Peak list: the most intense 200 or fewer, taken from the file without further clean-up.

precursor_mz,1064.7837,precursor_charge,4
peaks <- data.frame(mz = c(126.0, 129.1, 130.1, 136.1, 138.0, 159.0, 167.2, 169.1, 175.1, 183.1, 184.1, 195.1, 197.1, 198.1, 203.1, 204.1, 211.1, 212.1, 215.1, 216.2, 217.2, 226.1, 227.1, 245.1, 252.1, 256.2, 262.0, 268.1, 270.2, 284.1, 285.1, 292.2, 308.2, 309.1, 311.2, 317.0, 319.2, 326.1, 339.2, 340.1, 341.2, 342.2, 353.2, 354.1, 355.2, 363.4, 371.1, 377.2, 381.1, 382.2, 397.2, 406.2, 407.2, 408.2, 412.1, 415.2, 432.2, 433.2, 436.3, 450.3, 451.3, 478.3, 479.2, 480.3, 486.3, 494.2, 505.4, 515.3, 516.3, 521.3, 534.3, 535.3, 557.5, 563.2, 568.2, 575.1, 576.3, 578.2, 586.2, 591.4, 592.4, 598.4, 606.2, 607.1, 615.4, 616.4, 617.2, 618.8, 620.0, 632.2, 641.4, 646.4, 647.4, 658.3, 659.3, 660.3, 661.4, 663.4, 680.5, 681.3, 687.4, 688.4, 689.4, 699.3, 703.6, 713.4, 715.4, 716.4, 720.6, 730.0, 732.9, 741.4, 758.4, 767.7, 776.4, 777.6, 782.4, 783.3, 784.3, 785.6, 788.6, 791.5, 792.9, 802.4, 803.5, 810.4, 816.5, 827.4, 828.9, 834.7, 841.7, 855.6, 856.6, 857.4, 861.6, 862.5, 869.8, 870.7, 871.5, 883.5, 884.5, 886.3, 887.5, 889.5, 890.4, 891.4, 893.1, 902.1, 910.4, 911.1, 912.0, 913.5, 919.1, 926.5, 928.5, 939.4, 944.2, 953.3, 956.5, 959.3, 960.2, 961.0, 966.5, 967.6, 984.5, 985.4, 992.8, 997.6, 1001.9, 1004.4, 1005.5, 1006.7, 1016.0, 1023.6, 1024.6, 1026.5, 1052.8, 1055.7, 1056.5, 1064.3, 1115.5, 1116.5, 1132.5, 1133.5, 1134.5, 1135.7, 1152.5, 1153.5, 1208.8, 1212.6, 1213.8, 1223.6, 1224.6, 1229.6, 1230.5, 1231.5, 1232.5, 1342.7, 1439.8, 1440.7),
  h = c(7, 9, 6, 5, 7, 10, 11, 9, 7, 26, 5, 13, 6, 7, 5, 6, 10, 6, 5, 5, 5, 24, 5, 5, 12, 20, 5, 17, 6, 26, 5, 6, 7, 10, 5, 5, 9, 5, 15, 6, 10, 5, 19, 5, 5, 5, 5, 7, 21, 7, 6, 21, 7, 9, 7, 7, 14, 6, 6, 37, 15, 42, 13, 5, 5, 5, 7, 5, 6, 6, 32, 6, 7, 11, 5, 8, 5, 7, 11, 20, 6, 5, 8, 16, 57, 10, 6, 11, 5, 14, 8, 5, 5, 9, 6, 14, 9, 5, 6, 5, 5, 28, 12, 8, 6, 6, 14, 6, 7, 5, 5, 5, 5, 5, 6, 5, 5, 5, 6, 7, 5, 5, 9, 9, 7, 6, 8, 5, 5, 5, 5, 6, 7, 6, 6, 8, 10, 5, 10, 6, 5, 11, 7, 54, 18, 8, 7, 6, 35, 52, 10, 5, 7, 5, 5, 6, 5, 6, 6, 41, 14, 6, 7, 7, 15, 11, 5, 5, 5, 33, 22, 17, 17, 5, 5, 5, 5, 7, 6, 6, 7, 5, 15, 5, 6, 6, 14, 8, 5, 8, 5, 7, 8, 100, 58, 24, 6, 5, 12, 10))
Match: KPPGAT[Phospho]PPGTPATTSQLTAFPLGAPPPWPIPQDSSGPELGSR
How sure: fairly confident, 85%
Not ruled out: KPPGATPPGT[Phospho]PATTSQLTAFPLGAPPPWPIPQDSSGPELGSR - doubtful, 10%
Too few site-determining ions to place the modification firmly.
PTMs: phosphorylation on T6
Precursor mass error: +1.6 ppm
Matched intensity: 32%
Backbone bonds with an ion: 18 of 41
From protein: Golgi reassembly-stacking protein 1 (Gorasp1, Q91X51)
Position in protein: 211-252
Organism: Mus musculus
Precursor neutral mass: 4255.106 Da
Peak annotations for the leading candidate: imm(W) = 159.0 | y1 = 175.1 | b2 = 226.1 | y3 = 319.2 | y4 = 432.2 | b6-H3PO4 = 534.3 | b6-H3PO4 M+1 = 535.3 | y12(2+) = 615.4 | b6 = 632.2 | y6 = 658.3 | y7 = 715.4 | y7 M+1 = 716.4 | b17-H3PO4(2+) = 792.9 | y8 = 802.4 | y9 = 889.5 | y9 M+1 = 890.4 | y17(2+) = 910.4 | y18(2+) = 959.3 | b10 = 984.5 | b10 M+1 = 985.4 | y10 = 1004.4 | y10 M+1 = 1005.5 | y11 = 1132.5 | y11 M+1 = 1133.5 | b12 = 1152.5 | b12 M+1 = 1153.5 | y12 = 1229.6 | y12 M+1 = 1230.5 | y13 = 1342.7 | y14 = 1439.8 | y14 M+1 = 1440.7

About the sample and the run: Organism of origin: Mus musculus. Run on Orbitrap Fusion Lumos. Fragment masses are of low resolution, good to about 0.5 m/z.